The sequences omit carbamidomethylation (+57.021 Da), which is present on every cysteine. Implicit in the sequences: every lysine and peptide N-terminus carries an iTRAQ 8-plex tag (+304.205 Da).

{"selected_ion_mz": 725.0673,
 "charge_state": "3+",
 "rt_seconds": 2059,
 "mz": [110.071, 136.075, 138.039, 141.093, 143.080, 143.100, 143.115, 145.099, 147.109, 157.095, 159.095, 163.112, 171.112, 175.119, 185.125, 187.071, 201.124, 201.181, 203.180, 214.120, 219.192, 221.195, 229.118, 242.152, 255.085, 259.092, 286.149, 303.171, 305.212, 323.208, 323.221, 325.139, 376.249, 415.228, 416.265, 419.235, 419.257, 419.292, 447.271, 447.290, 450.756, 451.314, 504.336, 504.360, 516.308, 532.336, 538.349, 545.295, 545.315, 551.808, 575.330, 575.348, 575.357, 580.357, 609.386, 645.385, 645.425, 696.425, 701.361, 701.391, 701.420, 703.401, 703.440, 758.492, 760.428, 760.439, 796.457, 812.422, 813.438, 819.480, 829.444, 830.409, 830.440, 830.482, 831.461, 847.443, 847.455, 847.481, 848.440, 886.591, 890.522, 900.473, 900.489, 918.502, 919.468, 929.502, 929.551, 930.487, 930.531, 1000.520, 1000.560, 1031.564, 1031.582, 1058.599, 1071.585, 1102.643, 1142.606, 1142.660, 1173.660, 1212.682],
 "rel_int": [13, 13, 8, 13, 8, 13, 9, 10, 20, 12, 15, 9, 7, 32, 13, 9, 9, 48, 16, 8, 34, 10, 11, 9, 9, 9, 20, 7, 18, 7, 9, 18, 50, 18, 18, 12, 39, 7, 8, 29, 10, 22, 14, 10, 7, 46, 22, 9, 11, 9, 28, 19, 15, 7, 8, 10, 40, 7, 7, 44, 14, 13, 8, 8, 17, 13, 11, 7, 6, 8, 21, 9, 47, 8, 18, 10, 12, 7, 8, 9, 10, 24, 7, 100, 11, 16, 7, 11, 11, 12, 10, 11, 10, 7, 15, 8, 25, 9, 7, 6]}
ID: AAQQGSAIAAAVEGVELQR (0.99)
Modifications: only the fixed ones | Chemical formula: C85[13C]7H157N28[15N]O31 | Mass error: -0.2 ppm | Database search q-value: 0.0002 | Observed mass: 2172.180 Da
Fragment matches: 175.12 [y1]; 416.27 [y3]; 545.30 [y4]; 701.39 [y6]; 830.44 [y7]; 929.50 [y8]; 1000.56 [y9]; 1071.59 [y10]; 1142.61 [y11]; 376.25 [b1]; 447.29 [b2]; 575.35 [b3]; 703.40 [b4]; 760.43 [b5]; 847.46 [b6]; 918.50 [b7]; 1031.58 [b8]; 1173.66 [b10]; 286.15 [y2-NH3]; 812.42 [y7-H2O]; 829.44 [b6-H2O]; 900.49 [b7-H2O]; 419.29 [a2]; 214.12 [internal AAA]; 242.15 [internal AAV]; 305.21 [cleaved tag]

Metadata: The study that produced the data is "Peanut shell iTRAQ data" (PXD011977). Sample species: Arachis hypogaea. The sample: run type: fraction series; material: shell; extract: high-pH reversed-phase peptide fraction; itraq channels: mixed treatment conditions. The peptides result from digestion with trypsin. Mass spectrometer: TripleTOF 5600.